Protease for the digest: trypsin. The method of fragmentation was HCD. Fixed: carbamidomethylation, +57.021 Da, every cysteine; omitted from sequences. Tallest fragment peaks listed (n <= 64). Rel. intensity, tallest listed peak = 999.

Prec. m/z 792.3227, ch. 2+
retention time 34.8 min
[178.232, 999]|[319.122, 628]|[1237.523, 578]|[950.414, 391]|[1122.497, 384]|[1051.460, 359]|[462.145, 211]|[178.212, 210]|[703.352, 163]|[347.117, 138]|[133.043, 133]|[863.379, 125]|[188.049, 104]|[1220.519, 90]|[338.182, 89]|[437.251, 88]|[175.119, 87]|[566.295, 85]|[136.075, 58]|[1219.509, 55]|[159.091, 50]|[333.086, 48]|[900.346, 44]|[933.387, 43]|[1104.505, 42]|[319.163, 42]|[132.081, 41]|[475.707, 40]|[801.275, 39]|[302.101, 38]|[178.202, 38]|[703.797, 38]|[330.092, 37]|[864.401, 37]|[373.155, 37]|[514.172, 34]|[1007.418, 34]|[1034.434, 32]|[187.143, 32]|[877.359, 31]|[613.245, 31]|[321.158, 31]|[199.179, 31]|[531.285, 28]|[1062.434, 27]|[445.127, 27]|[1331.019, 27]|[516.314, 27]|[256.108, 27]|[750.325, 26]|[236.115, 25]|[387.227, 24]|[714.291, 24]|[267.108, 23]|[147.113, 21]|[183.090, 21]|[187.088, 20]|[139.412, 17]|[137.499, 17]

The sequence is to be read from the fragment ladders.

The 2+ precursor at m/z 792.3227 corresponds to a neutral mass of 1582.631 Da.

Start at 19.018 (water plus a proton) and follow the y series from the C-terminus:
y1 175.119: +156.101 = R
y2 338.182: +163.063 = Y
y3 437.251: +99.069 = V
y4 566.295: +129.044 = E
y5 703.352: +137.057 = H
y6 863.379: +160.027 = C(+57.02)
y7 950.414: +87.035 = S
y8 1051.460: +101.046 = T
y9 1122.497: +71.037 = A
y10 1237.523: +115.026 = D
From the end of the y ladder to the whole peptide (MH+): 346.12 = a gap, perhaps C(+57.02) + W

The b-ion series, read from the N-terminus, with a start of 1.007 (one proton):
b2 347.117: +346.110 = a gap, perhaps C(+57.02) + W
b3 462.145: +115.028 = D

Reading, N- to C-terminus: <gap 346.110>DATSCHEVYR (unresolved stretches are given as masses).

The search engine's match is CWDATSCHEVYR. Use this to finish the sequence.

346.110: C[Carbamidomethyl]W, 346.110 by calculation
Total: 1582.629 Da calculated, 1582.631 Da from the precursor.

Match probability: 0.99
Assigned peaks: a1 (133.043), imm(Y) (136.075), imm(W) (159.091), y1 (175.119), internal HE (267.108), a2 (319.122), y2-NH3 (321.158), y2 (338.182), b2 (347.117), y3 (437.251), b3 (462.145), y7++ (475.707), internal SCHE (514.172), y4 (566.295), y5 (703.352), y11-NH3++ (703.797), y6 (863.379), y7-NH3 (933.387), y7 (950.414), y8-NH3 (1034.434), y8 (1051.460), y9 (1122.497), y10-H2O (1219.509), y10 (1237.523)